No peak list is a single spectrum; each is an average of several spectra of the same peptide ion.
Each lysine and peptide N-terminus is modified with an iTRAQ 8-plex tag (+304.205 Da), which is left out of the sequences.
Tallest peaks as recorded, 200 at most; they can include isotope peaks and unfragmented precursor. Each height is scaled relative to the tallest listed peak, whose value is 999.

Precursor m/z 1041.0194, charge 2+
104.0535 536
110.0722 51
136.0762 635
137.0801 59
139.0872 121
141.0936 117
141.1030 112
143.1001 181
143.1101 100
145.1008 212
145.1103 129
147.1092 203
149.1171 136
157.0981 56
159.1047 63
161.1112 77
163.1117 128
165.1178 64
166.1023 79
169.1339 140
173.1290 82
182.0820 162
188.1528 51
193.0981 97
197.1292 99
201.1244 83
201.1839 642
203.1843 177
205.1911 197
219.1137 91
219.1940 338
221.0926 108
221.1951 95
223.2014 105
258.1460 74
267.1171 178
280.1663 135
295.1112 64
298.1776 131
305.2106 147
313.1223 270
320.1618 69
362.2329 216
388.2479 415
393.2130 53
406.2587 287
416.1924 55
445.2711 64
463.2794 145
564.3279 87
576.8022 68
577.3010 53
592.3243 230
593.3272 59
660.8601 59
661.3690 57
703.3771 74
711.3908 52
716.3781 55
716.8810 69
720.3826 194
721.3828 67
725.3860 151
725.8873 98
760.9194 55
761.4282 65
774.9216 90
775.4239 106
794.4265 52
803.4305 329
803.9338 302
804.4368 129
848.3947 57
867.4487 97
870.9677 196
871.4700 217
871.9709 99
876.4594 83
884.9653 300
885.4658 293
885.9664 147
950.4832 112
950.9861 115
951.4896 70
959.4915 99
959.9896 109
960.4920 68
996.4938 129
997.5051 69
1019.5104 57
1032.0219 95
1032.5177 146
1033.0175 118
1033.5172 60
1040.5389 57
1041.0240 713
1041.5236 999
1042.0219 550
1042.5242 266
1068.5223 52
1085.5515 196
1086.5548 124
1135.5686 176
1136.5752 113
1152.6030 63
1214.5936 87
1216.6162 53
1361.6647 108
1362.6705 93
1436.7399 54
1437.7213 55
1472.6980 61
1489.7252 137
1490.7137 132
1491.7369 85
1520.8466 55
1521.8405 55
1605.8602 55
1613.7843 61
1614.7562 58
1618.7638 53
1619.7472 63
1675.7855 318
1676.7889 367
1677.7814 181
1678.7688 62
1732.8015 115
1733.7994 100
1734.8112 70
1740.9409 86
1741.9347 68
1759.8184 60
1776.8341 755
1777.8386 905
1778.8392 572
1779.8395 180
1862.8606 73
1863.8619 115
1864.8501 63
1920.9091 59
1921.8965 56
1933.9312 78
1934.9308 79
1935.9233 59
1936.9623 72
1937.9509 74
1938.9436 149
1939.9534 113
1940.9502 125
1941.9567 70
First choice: TGEQFERPVTVGYMY
Reliability: firm, 99%
Mods: only the fixed ones | Elemental formula: C87[13C]7H141N22[15N]O28S | Calculated mass: 2080.0242 Da | Explained intensity: 52% | Backbone bonds with an ion: 12 of 14
Explained peaks: 104.0535 is immonium M, 136.0762 is immonium Y, 137.0801 is immonium Y isotope, 182.0820 is y1, 258.1460 is TVG internal, 280.1663 is PVT-18 internal, 295.1112 is y2-18, 298.1776 is PVT internal, 305.2106 is intact tag, 313.1223 is y2, 320.1618 is VGY internal, 406.2587 is b1, 445.2711 is b2-18, 463.2794 is b2, 564.3279 is a3, 576.8022 is b7(2+), 577.3010 is b7(2+) isotope, 592.3243 is b3, 593.3272 is b3 isotope, 716.3781 is b10-18(2+), 716.8810 is b10-17(2+), 720.3826 is b4, 721.3828 is b4 isotope, 725.3860 is b10(2+), 725.8873 is b10(2+) isotope, 774.9216 is b11(2+), 775.4239 is b11(2+) isotope, 794.4265 is b12-18(2+), 803.4305 is b12(2+), 803.9338 is b12(2+) isotope, 804.4368 is b12(2+) 2nd isotope, 867.4487 is b5, 876.4594 is b13-17(2+), 884.9653 is b13(2+), 885.4658 is b13(2+) isotope, 885.9664 is b13(2+) 2nd isotope, 950.4832 is b14(2+), 950.9861 is b14(2+) isotope, 951.4896 is b14(2+) 2nd isotope, 996.4938 is b6, 997.5051 is b6 isotope, 1032.0219 is precursor-18(2+), 1032.5177 is precursor-17(2+), 1033.0175 is precursor-17(2+) isotope, 1033.5172 is precursor-17(2+) 2nd isotope, 1041.0240 is precursor(2+), 1041.5236 is precursor(2+) isotope, 1042.0219 is precursor(2+) 2nd isotope, 1042.5242 is precursor(2+) 3rd isotope, 1068.5223 is y9-17, 1085.5515 is y9, 1086.5548 is y9 isotope, 1135.5686 is b7-17, 1136.5752 is b7-17 isotope, 1152.6030 is b7, 1214.5936 is y10, 1361.6647 is y11, 1362.6705 is y11 isotope, 1472.6980 is y12-17, 1489.7252 is y12, 1490.7137 is y12 isotope, 1491.7369 is y12 2nd isotope, 1605.8602 is b12, 1618.7638 is y13, 1619.7472 is y13 isotope, 1675.7855 is y14, 1676.7889 is y14 isotope, 1677.7814 is y14 2nd isotope, 1678.7688 is y14 3rd isotope

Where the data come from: Organism: Escherichia coli. Ion dissociation was performed by HCD.